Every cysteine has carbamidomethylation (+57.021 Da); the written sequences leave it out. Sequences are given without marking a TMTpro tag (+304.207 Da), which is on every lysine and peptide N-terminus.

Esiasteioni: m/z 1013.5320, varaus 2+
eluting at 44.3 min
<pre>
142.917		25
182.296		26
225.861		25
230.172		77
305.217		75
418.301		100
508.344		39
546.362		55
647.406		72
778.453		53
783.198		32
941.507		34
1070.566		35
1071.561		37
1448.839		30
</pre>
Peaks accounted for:
508.34: y2
418.30: b1
546.36: b2
647.41: b3
778.45: b4
941.51: b5
1070.57: b6
305.22: intact tag
1071.56: b6 isotope
ID: LQTMYEMETSGK
Assignment confidence: 99%
Not ruled out: none in contention
Chemical formula: C75[13C]14H146N16[15N]4O28S2; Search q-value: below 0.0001; Protein match: Mitochondrial ornithine transporter 1 (Slc25a15, Q9WVD5); Location: 134-145; Order not shown by the fragments: M7-S10, G11-K12

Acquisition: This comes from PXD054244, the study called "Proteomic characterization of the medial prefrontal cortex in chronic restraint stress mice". The biological source of the sample is Mus musculus. Sample conditions: material: medial prefrontal cortex. Digest: trypsin. Source instrument: Orbitrap Fusion Lumos.